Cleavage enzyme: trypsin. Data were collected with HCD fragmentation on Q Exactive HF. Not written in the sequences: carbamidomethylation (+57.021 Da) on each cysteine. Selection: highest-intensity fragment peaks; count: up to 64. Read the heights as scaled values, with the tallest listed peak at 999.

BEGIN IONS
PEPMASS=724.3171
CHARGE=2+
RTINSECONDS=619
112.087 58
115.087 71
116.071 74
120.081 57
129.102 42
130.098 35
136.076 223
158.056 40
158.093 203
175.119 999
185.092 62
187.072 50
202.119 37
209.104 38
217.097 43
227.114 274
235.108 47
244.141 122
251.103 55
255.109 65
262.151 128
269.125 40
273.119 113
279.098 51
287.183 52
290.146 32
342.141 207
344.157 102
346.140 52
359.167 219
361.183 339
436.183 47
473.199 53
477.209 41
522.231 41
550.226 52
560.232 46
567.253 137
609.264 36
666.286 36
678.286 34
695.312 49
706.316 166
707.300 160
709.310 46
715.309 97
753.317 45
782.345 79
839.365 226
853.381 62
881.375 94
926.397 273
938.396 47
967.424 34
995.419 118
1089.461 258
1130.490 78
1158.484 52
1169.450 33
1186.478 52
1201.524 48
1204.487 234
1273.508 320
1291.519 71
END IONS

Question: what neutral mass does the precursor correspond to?
That works out to 1446.620 Da: (m/z − 1.00728) × 2.

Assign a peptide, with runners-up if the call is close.
SRDYSGSQGGYDR
Chance of being right: 99%

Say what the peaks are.
y(1) (175.119); y(2) (290.146); y(5) (567.253); y(6) (695.312); y(7) (782.345); y(8) (839.365); y(9) (926.397); y(10) (1089.461); y(11) (1204.487); b(2) (244.141); b(3) (359.167); b(4) (522.231); b(5) (609.264); b(6) (666.286); b(7) (753.317); b(8) (881.375); b(9) (938.396); b(10) (995.419); b(11) (1158.484); b(12) (1273.508); y(1)-NH3 (158.093); y(2)-NH3 (273.119); y(3)-NH3 (436.183); y(5)-NH3 (550.226); y(6)-NH3 (678.286); y(11)-H2O (1186.478); b(2)-NH3 (227.114); b(3)-NH3 (342.141); a(8) (853.381); a(10) (967.424); a(11) (1130.490); prec-H2O++ (715.309); int(YS) (251.103); int(DY) (279.098); immonium R-NH3 (112.087); immonium Y (136.076)